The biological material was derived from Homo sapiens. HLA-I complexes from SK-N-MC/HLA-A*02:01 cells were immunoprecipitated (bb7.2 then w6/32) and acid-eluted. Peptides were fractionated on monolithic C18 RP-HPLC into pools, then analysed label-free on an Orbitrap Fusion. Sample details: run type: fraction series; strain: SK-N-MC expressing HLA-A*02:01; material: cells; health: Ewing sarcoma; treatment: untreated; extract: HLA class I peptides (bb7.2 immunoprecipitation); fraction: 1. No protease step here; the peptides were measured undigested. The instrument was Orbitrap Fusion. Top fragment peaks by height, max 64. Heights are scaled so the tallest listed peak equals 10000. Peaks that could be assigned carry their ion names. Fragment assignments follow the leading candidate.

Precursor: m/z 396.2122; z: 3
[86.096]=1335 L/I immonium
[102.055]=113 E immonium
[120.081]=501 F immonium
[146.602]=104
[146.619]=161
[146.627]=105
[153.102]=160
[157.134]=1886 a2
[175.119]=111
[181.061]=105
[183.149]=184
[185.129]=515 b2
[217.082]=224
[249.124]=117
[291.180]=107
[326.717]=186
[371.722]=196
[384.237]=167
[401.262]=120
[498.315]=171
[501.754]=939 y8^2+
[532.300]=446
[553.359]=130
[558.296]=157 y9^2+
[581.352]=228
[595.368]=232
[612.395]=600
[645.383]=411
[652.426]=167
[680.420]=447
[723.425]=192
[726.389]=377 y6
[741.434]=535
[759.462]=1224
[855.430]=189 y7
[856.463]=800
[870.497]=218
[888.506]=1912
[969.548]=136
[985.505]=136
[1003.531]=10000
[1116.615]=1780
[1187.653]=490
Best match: ALFETIRHEA (0.90)
Modifications: none
Calculated mass: 1185.6142 Da
Error: +0.5 ppm
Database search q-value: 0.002
Protein: Tetratricopeptide repeat protein 28 (TTC28, Q96AY4)
Position in protein: 1145-1154
Organism: Homo sapiens
Observed mass: 1185.615 Da
Stretches of unproven order: T5-A10